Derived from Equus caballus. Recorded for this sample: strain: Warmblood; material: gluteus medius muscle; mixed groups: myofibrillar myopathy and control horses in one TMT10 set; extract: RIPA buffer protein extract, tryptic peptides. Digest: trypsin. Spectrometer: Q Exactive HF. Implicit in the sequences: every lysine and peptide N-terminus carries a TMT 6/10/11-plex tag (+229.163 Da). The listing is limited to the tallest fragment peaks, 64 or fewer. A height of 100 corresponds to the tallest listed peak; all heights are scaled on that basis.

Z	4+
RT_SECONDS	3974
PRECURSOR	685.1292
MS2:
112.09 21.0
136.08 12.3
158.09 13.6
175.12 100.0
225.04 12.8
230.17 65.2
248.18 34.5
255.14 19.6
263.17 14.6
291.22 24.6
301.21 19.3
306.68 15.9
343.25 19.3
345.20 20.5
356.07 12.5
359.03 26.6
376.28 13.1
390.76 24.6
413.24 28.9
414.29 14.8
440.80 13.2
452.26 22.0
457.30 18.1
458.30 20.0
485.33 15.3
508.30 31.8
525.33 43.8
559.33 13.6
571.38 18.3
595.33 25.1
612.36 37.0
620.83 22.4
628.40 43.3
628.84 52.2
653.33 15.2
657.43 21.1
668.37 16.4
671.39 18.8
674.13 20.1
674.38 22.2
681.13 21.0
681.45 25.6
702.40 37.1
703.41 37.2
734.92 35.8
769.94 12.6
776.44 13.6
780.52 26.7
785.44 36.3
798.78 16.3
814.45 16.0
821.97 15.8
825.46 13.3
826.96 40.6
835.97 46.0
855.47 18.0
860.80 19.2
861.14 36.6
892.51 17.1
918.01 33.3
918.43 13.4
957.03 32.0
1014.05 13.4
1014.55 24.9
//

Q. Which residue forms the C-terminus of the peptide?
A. That is arginine (R).

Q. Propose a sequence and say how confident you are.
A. DTLTSRPAQGIVTTLENVSPPRR (99%)

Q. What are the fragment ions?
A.
175.12  y1
230.17  cleaved tag
628.84  b10++
835.97  b14++
525.33  y4
826.96  b14-H2O++
612.36  y5
785.44  b13++
734.92  b12++
918.01  y17++
957.03  b16++
508.30  y4-NH3
413.24  y7++
595.33  y5-NH3
1014.55  b17++ iso1
452.26  b6++
112.09  immonium R-NH3
345.20  b1
892.51  b15++
306.68  y5++
263.17  y4++
158.09  y1-NH3
559.33  b3
776.44  b13-H2O++
1014.05  b17++
825.46  y7
769.94  y14++

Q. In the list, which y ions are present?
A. y1, y4, y5, y7, y14 and y17.

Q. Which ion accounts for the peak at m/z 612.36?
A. Assignment for m/z 612.36: y5, i.e. the last 5 residues (SPPRR), charge 1+.